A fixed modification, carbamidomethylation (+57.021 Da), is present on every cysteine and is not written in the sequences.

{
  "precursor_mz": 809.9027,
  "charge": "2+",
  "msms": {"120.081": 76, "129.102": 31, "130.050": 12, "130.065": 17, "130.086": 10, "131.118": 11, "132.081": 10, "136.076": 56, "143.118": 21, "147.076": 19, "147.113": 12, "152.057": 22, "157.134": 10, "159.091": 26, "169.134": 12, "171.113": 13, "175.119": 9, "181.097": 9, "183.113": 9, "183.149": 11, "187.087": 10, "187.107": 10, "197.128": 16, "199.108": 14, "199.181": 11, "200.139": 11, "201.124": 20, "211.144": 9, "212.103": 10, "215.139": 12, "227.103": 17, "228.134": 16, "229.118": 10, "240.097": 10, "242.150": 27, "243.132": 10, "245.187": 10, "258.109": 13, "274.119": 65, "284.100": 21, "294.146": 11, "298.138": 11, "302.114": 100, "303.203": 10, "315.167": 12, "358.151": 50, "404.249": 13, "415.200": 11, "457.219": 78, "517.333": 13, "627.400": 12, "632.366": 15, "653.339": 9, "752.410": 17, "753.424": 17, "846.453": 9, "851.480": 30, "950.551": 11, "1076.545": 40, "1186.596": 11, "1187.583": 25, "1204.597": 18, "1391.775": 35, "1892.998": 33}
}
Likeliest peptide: DWLQETDVDLTGVK
Chance of being right: 99%
Precursor mass error: +1.4 ppm; Explained intensity: 33%; Bond coverage: 9 of 13; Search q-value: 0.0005; Source protein: NADPH--cytochrome P450 reductase (Por, P37040); Location: 154-167; Species: Mus musculus; Neutral mass: 1617.791 Da; Stretches of unproven order: D1-W2, E5-T6, D7-V8, G12-V13
Fragment assignments:
m/z 147.113: y1
m/z 303.203: y3
m/z 404.249: y4
m/z 517.333: y5
m/z 632.366: y6
m/z 846.453: y8
m/z 1076.545: y10
m/z 1204.597: y11
m/z 302.114: b2
m/z 415.200: b3
m/z 129.102: y1-18
m/z 130.086: y1-17
m/z 1186.596: y11-18
m/z 1187.583: y11-17
m/z 284.100: b2-18
m/z 274.119: a2
m/z 159.091: Imm-W

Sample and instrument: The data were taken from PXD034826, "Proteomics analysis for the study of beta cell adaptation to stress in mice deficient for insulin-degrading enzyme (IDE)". The sample was obtained from Mus musculus. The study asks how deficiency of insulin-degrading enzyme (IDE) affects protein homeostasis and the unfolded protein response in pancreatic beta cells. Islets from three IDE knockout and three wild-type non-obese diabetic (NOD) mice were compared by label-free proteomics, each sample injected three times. Sample details: strain: NOD; material: pancreatic islets. The proteins underwent trypsin digestion. What were the spectra measured on? timsTOF. The software merged each recognised isotope cluster into one peak at charge 1.